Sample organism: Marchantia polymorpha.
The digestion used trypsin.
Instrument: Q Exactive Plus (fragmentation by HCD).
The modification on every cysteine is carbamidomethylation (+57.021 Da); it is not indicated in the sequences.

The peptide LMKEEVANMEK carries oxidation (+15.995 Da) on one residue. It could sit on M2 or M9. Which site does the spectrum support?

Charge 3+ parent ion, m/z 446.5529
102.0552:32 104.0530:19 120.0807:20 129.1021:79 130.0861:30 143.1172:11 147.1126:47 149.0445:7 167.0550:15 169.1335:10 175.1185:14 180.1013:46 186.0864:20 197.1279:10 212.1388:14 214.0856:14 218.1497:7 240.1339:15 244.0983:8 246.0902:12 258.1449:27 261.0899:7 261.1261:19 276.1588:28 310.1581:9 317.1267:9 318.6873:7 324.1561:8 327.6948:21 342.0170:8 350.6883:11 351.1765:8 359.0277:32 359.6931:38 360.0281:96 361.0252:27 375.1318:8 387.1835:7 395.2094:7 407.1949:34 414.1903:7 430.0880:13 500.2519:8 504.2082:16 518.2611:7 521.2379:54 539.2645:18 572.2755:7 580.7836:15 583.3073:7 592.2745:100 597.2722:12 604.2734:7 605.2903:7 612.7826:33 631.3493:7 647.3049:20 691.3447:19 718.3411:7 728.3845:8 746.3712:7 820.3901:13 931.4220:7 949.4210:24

y3 at 407.1949, y4 at 521.2379 and y5 at 592.2745 can be explained by M2 but not by M9. The modification resides on M2; written in full, LM[Oxidation]KEEVANMEK.

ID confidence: almost certain, 99%
Interpreted peaks:
| m/z | ion |
|---|---|
| 102.06 | immonium E |
| 104.05 | immonium M |
| 129.10 | y1-H2O |
| 130.09 | y1-NH3 |
| 147.11 | y1 |
| 186.09 | int. AN |
| 197.13 | b2-CH4SO |
| 246.09 | int. NM |
| 258.14 | y2-H2O |
| 261.09 | int. ME |
| 261.13 | b2 |
| 317.13 | int. ANM |
| 324.16 | b5++ |
| 375.13 | int. NME |
| 387.18 | int. KEE |
| 407.19 | y3 |
| 500.25 | b4-H2O |
| 504.21 | y4-NH3 |
| 518.26 | b4 |
| 521.24 | y4 |
| 539.26 | y9++ |
| 580.78 | y10-CH4SO++ |
| 583.31 | b5-CH4SO |
| 592.27 | y5 |
| 604.27 | y10-NH3++ |
| 612.78 | y10++ |
| 647.30 | b5 |
| 691.34 | y6 |
| 746.37 | b6 |
| 820.39 | y7 |
| 931.42 | y8-H2O |
| 949.42 | y8 |